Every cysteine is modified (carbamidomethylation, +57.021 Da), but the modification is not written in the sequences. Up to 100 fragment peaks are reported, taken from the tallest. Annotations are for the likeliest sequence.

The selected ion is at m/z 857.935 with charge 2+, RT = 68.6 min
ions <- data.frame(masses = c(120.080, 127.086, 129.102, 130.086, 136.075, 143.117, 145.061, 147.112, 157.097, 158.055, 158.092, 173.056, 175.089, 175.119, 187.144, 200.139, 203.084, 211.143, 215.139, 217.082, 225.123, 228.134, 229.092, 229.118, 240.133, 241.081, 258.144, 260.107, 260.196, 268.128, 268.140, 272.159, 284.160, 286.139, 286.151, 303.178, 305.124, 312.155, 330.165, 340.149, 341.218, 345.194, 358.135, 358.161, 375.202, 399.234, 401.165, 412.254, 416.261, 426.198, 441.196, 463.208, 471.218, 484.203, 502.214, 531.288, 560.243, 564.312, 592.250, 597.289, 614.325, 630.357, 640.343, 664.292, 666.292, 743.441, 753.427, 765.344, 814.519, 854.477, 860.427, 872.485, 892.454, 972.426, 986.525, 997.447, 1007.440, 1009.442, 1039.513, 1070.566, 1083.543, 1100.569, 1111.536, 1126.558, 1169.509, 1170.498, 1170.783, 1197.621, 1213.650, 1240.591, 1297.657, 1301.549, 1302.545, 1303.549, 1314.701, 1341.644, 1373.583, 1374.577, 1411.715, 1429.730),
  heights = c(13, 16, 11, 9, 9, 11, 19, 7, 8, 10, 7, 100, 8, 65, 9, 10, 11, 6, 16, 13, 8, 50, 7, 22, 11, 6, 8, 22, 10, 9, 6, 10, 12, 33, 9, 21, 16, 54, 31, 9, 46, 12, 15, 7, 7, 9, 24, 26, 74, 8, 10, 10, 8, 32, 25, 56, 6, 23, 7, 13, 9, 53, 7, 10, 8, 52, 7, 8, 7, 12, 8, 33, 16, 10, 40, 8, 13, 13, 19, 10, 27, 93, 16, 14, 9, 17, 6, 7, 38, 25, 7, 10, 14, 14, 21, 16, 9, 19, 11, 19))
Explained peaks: [(175.119, "y1 +R"), (303.178, "y2 +Q"), (416.261, "y3 +L"), (531.288, "y4 +D"), (630.357, "y5 +V"), (743.441, "y6 +I"), (872.485, "y7 +E"), (986.525, "y8 +N"), (1100.569, "y9 +N"), (1213.650, "y10 +L"), (1314.701, "y11 +T"), (1429.730, "y12 +D"), (173.056, "b1 +(+43.01)-E"), (286.139, "b2 +L"), (401.165, "b3 +D"), (502.214, "b4 +T"), (972.426, "b8"), (158.092, "y1-NH3"), (286.151, "y2-NH3"), (399.234, "y3-NH3"), (854.477, "y7-H2O"), (1083.543, "y9-NH3"), (1411.715, "y12-H2O"), (268.128, "b2-H2O"), (484.203, "b4-H2O"), (597.289, "b5-H2O"), (145.061, "a1"), (258.144, "a2"), (187.144, "TL-CO internal"), (200.139, "LN-CO internal"), (215.139, "TL internal"), (217.082, "DT internal"), (228.134, "LN internal"), (229.092, "NN internal"), (229.118, "LD internal"), (312.155, "LDT-H2O internal"), (330.165, "LDT internal"), (358.135, "NNE internal"), (471.218, "LNNE internal")]
Sequences that fit:
1. (+43.01)-ELDTLNNEIVDLQR, probability 0.99
PTMs: carbamylation on the N-terminus; Intensity explained: 62%; Bond coverage: 13 of 13; Organism: Homo sapiens; Precursor neutral mass: 1713.855 Da

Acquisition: The material is from Homo sapiens. The sample: clinical group: histologically normal; time: adult; material: CD4+ T cells; extract: basic reversed-phase peptide fractionation; method: basic reversed-phase fractionation, LTQ Orbitrap Elite; fraction: 16. The peptides result from digestion with trypsin. Fragment ions were generated by HCD.